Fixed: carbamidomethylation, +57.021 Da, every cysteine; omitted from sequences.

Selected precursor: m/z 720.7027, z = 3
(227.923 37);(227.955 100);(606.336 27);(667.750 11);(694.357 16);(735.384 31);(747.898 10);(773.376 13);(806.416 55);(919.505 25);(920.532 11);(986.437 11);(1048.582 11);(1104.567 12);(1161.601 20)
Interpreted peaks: 606.336 y5; 735.384 y6; 806.416 y7; 919.505 y8; 1104.567 y11; 1161.601 y12; 694.357 y14++
Best candidate: IQKAQGM[Oxidation]PEGGGALAEGFQVR
Assignment confidence: 0.90
PTMs: oxidation on M7
Formula: C92H150N28O30S
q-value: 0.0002
Neutral mass: 2159.086 Da
Residues the ladder does not order: I1-M7, P8-E9, G11-A13, G17-R21

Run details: The study's record names Mus musculus and Heterocephalus glaber. Experimental condition: extract: in-gel tryptic digest. Enzyme: trypsin. The instrument in this experiment was Orbitrap Exploris 480; ions were fragmented by HCD.